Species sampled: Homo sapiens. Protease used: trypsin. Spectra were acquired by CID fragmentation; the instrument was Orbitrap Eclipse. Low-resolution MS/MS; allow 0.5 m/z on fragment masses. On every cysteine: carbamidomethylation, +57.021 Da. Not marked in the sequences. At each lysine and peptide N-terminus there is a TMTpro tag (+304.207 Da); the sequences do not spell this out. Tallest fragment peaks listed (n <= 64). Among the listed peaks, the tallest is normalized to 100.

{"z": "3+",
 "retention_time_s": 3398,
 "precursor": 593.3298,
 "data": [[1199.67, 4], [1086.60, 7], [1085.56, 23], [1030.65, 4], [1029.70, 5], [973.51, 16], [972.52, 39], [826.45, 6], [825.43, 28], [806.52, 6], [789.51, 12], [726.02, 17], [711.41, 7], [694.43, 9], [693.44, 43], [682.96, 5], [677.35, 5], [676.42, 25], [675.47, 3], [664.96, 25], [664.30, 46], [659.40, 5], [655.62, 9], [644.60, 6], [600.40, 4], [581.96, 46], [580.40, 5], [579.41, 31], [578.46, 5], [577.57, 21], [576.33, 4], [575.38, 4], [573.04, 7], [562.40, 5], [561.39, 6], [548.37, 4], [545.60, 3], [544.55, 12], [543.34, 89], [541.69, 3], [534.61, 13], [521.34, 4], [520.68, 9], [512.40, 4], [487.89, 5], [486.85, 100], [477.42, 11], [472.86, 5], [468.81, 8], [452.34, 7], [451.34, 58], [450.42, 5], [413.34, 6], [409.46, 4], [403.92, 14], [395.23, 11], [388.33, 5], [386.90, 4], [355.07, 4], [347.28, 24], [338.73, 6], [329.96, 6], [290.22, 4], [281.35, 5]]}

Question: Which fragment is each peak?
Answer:
290.22,y2(2+)
347.28,y3(2+)
395.23,y4-NH3(2+) or y4-H2O(2+)
403.92,y4(2+)
413.34,b4(2+)
451.34,y1
452.34,y1 isotope
477.42,y5(2+)
486.85,b5(2+)
534.61,y6(2+) or b6-H2O(2+)
543.34,b6(2+)
548.37,b2
561.39,y2-H2O
579.41,y2
580.40,y2 isotope
600.40,b7(2+)
655.62,b8-H2O(2+)
664.30,b8(2+)
675.47,y3-H2O
676.42,y3-NH3
677.35,y3-NH3 isotope
693.44,y3
694.43,y3 isotope
711.41,b3
789.51,y4-NH3
806.52,y4
825.43,b4
826.45,b4 isotope
972.52,b5
973.51,b5 isotope
1085.56,b6
1086.60,b6 isotope
1199.67,b7

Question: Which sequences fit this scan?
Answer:
1) ENYNFLNQK 99%

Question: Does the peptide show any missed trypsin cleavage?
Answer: Zero missed sites.

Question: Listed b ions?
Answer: b2, b3, b4, b5, b6, b7 and b8.